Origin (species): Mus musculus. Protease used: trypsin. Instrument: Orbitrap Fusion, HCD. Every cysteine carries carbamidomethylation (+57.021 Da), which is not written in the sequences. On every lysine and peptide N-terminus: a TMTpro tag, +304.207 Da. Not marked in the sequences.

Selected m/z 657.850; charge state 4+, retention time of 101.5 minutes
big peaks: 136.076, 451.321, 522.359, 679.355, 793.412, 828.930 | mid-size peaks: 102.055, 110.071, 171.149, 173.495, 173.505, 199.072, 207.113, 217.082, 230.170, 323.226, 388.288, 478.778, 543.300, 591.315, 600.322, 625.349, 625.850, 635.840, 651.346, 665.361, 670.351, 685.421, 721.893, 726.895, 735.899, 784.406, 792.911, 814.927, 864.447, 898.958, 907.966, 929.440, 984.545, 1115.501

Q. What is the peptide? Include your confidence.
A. VDQSLHTNASLDAASEYAK - firm, 99%

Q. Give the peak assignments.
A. 102.055: imm E | 110.071: imm H | 136.076: imm Y | 199.072: internal-SE-H2O | 217.082: internal-SE | 451.321: y1 | 522.359: y2 | 543.300: b7 2+ | 591.315: b8-H2O 2+ | 600.322: b8 2+ | 635.840: b9 2+ | 670.351: b10-H2O 2+ | 679.355: b10 2+ | 685.421: y3 | 726.895: b11-H2O 2+ | 735.899: b11 2+ | 784.406: b12-H2O 2+ | 793.412: b12 2+ | 828.930: b13 2+ | 864.447: b14 2+ | 898.958: b15-H2O 2+ | 907.966: b15 2+ | 984.545: b6

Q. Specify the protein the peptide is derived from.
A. Neurolysin, mitochondrial (Nln, Q91YP2), residues 584 to 602.

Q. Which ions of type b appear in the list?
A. b6, b7, b8, b9, b10, b11, b12, b13, b14 and b15.

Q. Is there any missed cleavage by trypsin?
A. Zero missed sites.

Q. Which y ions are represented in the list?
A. y1, y2 and y3.